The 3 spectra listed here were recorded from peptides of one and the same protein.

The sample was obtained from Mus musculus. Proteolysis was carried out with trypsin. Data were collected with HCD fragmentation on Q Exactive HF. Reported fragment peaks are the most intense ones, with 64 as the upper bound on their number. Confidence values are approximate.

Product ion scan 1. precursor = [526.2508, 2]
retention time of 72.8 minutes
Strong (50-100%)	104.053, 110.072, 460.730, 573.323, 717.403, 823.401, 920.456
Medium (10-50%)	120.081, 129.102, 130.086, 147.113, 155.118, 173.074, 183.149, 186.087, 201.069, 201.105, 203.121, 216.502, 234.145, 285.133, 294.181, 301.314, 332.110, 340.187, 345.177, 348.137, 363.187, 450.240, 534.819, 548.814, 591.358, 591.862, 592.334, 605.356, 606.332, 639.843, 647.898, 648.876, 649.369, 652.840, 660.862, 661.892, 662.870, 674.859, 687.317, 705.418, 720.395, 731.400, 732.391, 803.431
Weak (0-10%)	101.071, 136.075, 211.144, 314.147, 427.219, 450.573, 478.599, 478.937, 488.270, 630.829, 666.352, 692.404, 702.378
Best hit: MPCFPIESK [almost certain, 99%]
Fragment annotation: 104.053 = immonium M; 120.081 = immonium F; 129.102 = y1-H2O; 130.086 = y1-NH3; 147.113 = y1; 201.105 = a2; 234.145 = y2; 332.110 = b3; 340.187 = int. PIE; 345.177 = y3-H2O; 348.137 = int. PCF; 363.187 = y3; 427.219 = int. PIES; 460.730 = y8++; 573.323 = y5; 687.317 = int. PCFPIE; 702.378 = y6-H2O; 720.395 = y6; 823.401 = y7; 920.456 = y8

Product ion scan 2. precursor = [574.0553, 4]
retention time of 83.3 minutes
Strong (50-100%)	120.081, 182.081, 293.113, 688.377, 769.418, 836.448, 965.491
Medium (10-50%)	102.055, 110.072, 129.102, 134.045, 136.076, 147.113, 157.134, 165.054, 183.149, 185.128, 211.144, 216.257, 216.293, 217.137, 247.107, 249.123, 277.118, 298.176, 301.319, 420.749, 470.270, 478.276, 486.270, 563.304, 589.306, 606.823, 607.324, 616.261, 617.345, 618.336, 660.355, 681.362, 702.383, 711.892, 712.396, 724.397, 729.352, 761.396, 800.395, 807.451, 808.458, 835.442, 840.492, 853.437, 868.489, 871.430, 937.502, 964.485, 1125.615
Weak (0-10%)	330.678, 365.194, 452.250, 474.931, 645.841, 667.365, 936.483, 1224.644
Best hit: KDEWGLAAPISPGPLTPMREK [almost certain, 99%]
Fragment annotation: 102.055 = immonium E; 129.102 = y1-H2O; 147.113 = y1; 330.678 = y5++; 474.931 = y13+++; 486.270 = y8++; 606.823 = y11++; 607.324 = y11++ M+1; 660.355 = y5; 711.892 = y13++; 712.396 = y13++ M+1; 729.352 = b6; 761.396 = y6; 800.395 = b7; 871.430 = b8; 1125.615 = y10

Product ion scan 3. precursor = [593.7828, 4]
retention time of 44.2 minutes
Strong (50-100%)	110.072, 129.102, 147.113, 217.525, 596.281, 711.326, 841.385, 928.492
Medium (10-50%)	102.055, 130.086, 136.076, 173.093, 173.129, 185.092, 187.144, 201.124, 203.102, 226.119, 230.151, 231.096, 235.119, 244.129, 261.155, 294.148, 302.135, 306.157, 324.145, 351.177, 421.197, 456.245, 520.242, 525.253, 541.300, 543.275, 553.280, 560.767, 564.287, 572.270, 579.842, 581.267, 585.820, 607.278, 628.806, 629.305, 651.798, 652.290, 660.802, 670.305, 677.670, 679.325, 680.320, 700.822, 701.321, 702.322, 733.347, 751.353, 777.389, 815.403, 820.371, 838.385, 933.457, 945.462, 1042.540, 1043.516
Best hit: APHWTSASLTEAAAHPHSPEM(ox)K [almost certain, 99%]
Fragment annotation: 102.055 = immonium E; 110.072 = immonium H; 129.102 = y1-H2O; 130.086 = y1-NH3; 147.113 = y1; 173.129 = int. SL-CO; 185.092 = int. SP; 201.124 = int. SL; 203.102 = int. TE-CO; 230.151 = y2-CH4SO; 231.096 = int. TE; 235.119 = int. PH; 294.148 = y2; 302.135 = int. TEA; 306.157 = b3; 324.145 = int. HW; 351.177 = int. AAAH; 421.197 = y7++; 456.245 = y4-CH4SO; 520.242 = y4; 525.253 = y9++; 543.275 = y5-CH4SO; 560.767 = y10++; 564.287 = y11-CH4SO++; 596.281 = y11++; 607.278 = y5; 628.806 = y12-CH4SO++; 629.305 = y12-CH4SO++ M+1; 651.798 = y12-H2O++; 652.290 = y12-NH3++; 660.802 = y12++; 679.325 = y13-CH4SO++; 680.320 = b6; 702.322 = y13-H2O++; 711.326 = y13++; 733.347 = b7-H2O; 751.353 = b7; 777.389 = y7-CH4SO; 820.371 = b8-H2O; 838.385 = b8; 841.385 = y7; 933.457 = b9-H2O

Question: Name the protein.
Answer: Microtubule-associated protein 2 (Map2, P20357).